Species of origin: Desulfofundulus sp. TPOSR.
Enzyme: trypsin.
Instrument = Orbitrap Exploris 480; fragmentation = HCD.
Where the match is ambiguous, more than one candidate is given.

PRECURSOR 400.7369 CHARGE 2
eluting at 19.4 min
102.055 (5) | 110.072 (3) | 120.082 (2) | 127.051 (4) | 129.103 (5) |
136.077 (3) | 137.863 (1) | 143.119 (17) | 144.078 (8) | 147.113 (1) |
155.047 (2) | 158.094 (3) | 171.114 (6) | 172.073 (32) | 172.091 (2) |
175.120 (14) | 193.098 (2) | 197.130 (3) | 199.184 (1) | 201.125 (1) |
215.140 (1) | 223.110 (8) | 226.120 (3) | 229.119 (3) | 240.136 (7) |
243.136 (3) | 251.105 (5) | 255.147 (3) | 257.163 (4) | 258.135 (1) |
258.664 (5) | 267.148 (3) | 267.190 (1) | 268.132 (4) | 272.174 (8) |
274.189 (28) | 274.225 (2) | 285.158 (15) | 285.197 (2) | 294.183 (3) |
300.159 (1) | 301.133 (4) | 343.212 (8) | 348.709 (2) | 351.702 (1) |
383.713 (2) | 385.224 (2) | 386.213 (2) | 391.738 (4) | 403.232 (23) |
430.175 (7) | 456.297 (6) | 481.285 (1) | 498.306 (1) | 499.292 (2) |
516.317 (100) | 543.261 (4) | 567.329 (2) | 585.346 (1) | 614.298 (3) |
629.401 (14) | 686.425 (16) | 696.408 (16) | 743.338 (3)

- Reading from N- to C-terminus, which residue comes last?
  The residue is arginine (R).

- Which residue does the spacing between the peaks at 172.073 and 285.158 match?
  The spacing comes out at 113.085. That corresponds to leucine or isoleucine (L/I), residue mass 113.084.

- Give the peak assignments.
  175.12 = y1 +R, 274.19 = y2 +V, 403.23 = y3 +E, 516.32 = y4 +L, 258.66 = y4++, 629.40 = y5 +I, 686.43 = y6 +G, 172.07 = b2 +NG, 285.16 = b3 +I, 158.09 = y1-NH3, 385.22 = y3-H2O, 498.31 = y4-H2O, 499.29 = y4-NH3, 155.05 = b2-NH3, 267.15 = b3-H2O, 268.13 = b3-NH3, 144.08 = a2, 257.16 = a3, 143.12 = internal GI-CO, 171.11 = internal GI, 201.13 = internal EV-CO, 215.14 = internal LE-CO, 229.12 = internal EV, 243.14 = internal LE, 102.06 = E immonium

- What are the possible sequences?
  NGILEVR (99%)
Likely also present: YHELAELAPR/3 at m/z 400.21, with 272.17 = y2, 301.13 = b2, 343.21 = y3, 430.18 = b3, 456.30 = y4, 543.26 = b4, 614.30 = b5, 743.34 = b6